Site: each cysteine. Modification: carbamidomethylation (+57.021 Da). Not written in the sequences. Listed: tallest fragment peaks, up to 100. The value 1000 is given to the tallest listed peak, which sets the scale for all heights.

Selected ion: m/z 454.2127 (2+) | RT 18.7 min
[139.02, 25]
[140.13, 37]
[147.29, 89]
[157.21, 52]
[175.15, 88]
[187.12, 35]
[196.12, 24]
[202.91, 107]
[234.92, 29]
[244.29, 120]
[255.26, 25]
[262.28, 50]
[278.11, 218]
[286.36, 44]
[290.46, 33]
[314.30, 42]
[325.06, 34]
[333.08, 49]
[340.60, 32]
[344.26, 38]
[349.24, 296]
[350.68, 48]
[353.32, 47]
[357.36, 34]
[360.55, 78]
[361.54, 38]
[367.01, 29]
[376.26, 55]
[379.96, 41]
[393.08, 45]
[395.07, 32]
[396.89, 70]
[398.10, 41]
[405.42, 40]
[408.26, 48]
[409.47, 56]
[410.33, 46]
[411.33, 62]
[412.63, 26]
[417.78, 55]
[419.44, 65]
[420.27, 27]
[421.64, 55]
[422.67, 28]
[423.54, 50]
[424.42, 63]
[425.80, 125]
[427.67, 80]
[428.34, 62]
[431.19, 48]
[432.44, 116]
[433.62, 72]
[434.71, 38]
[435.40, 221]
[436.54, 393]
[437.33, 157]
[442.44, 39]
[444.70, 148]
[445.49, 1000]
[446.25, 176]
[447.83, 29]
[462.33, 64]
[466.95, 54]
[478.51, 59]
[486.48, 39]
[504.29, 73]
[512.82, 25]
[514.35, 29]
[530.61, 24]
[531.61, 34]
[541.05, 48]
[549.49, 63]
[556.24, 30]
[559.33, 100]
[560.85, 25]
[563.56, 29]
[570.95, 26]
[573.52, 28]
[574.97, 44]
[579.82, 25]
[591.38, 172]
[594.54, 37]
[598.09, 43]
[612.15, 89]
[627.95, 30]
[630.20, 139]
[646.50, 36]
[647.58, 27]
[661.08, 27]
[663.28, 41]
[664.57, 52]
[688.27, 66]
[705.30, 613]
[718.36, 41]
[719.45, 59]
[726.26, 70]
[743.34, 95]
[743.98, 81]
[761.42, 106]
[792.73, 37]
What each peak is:
147.29 → y1
175.15 → a2
202.91 → b2
278.11 → y2
349.24 → y3
445.49 → p-18^2+
462.33 → y4
559.33 → b5
591.38 → y5
630.20 → b6
705.30 → y6
743.34 → b7-18
761.42 → b7
Leading candidate: DSNEIAMK (99%)
Molecular formula: C36H62N10O15S; Calculated mass: 906.4117 Da; Share of listed intensity explained: 38%; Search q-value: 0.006

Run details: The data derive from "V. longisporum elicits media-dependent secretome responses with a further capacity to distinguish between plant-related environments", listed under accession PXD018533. The sample analysed here came from Verticillium longisporum. The protease used was trypsin. How were the spectra acquired? On LTQ Orbitrap Velos, using CID. Fragment m/z values are accurate only to about 0.5.